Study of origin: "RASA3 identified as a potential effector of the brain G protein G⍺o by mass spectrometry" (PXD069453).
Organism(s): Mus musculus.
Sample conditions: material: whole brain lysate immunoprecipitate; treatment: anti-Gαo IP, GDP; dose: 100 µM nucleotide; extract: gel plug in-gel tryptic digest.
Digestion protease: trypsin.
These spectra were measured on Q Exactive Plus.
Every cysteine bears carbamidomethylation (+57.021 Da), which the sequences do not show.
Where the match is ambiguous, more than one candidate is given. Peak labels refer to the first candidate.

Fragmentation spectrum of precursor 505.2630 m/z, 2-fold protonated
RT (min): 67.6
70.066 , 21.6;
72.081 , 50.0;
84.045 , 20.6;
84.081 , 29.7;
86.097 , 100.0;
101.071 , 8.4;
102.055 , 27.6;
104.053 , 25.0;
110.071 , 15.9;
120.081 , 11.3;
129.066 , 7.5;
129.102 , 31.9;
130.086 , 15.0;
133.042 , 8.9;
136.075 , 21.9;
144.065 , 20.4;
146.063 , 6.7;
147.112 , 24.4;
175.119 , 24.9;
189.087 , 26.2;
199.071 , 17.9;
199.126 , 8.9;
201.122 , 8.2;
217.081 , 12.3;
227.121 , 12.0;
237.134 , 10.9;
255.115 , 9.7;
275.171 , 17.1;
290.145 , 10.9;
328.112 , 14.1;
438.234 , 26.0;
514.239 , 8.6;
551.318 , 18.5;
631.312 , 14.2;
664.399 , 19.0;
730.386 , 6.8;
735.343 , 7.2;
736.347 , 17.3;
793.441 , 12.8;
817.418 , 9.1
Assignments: 147.112: y_1 | 275.171: y_3 | 438.234: y_4 | 551.318: y_5 | 664.399: y_6 | 793.441: y_7 | 217.081: b_2 | 735.343: b_6 | 129.102: y_1-H2O | 130.086: y_1-NH3 | 201.122: y_2-NH3 | 199.071: b_2-H2O | 328.112: b_3-H2O | 189.087: a_2 | 101.071: internal GA-CO | 129.066: internal GA | 84.045: immonium E-H2O | 84.081: immonium K-NH3 | 86.097: immonium L/I | 102.055: immonium E | 136.075: immonium Y
Ranked matches: {"DTELIYGAK": 0.99}
Modifications: none; Matched intensity: 61%; Backbone bonds with an ion: 6 of 8; Precursor neutral mass: 1008.511 Da